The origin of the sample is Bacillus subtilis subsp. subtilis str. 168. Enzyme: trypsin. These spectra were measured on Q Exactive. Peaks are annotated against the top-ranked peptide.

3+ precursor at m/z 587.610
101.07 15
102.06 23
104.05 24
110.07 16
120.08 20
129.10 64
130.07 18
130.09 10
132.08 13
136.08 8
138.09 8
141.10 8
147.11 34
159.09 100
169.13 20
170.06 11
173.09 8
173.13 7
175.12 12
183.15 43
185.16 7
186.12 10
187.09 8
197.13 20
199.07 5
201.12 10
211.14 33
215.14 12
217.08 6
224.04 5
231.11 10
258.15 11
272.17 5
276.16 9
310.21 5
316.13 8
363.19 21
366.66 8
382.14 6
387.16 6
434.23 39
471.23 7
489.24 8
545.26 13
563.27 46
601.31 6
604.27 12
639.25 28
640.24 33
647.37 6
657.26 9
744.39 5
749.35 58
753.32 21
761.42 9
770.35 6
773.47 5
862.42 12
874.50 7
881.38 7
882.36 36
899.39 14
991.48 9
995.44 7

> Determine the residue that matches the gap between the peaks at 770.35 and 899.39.
It works out to 129.04, which fits glutamate (E) (residue mass 129.04).

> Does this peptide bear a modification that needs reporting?
None.

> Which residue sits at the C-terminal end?
Lysine (K).

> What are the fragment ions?
101.07 (a(1)) | 102.06 (immonium E) | 110.07 (immonium H) | 120.08 (immonium F) | 129.10 (y(1)-H2O) | 130.09 (y(1)-NH3) | 147.11 (y(1)) | 159.09 (immonium W) | 173.09 (y(3)-H2O++) | 217.08 (internal-SE) | 258.15 (y(2)-H2O) | 276.16 (y(2)) | 316.13 (internal-WE) | 363.19 (y(3)) | 366.66 (y(6)-NH3++) | 382.14 (internal-EHD) | 387.16 (b(3)-H2O) | 434.23 (y(4)) | 545.26 (y(5)-H2O) | 563.27 (y(5)) | 639.25 (b(5)-H2O) | 640.24 (b(5)-NH3) | 657.26 (b(5)) | 749.35 (y(6)) | 753.32 (b(6)-NH3) | 770.35 (b(6)) | 862.42 (y(7)) | 881.38 (b(7)-H2O) | 882.36 (b(7)-NH3) | 899.39 (b(7)) | 991.48 (y(8)) | 995.44 (b(8)-NH3)

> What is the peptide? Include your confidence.
* QFEHDIEIWEASEK, 99%

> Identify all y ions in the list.
y1, y2, y3, y4, y5, y6, y7 and y8.

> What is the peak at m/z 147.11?
m/z 147.11 is due to y(1), that is, the last residue (K), charge 1+.

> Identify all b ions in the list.
b5, b6 and b7.